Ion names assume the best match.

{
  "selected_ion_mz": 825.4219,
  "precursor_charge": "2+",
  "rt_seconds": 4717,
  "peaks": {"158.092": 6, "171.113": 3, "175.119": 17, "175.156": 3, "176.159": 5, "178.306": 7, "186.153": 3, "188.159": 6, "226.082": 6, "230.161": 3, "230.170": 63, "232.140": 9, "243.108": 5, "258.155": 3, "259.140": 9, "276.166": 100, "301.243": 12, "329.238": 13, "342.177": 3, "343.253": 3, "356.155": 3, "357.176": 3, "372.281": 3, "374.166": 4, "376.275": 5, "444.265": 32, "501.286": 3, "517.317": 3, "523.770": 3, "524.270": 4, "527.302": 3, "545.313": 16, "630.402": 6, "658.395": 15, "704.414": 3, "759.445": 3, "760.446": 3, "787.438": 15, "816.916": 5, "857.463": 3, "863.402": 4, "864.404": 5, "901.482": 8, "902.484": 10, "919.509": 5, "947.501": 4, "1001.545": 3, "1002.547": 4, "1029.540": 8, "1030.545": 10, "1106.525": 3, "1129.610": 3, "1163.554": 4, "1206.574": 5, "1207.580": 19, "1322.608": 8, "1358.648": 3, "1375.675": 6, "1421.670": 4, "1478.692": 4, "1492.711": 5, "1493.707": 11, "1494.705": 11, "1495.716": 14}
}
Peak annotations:
276.166 → y2
230.170 → intact tag
444.265 → b2
175.119 → y1
545.313 → b3
787.438 → b5
658.395 → b4
329.238 → b1
301.243 → a1
259.140 → y2-NH3
901.482 → b6
1029.540 → b7
158.092 → y1-NH3
630.402 → a4
243.108 → internal-NQ
1206.574 → y10
374.166 → y3-NH3
863.402 → y7
517.317 → a3
759.445 → a5
258.155 → y2-H2O
342.177 → internal-NQV
357.176 → internal-LEN
1001.545 → a7
527.302 → b3-H2O
Rank 1: (+229.16)-VDTLENQVMDTR
Chance of being right: 99%
Molecular formula: C65[13C]4H117N18[15N]O25S; Explained intensity: 63%; Protein: Glutathione S-transferase Mu 3 (Gstm3, P19639); Protein positions: 97-108; Species: Mus musculus

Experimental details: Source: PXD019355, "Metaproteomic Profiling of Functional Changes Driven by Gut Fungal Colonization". Species of origin: Mus musculus. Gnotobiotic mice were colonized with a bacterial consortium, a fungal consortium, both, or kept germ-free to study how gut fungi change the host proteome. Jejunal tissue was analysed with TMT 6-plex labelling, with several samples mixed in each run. Experimental condition: material: jejunal tissue. Enzyme used for proteolysis: trypsin. Instrument used: Orbitrap Fusion Lumos. Fragmentation used: HCD.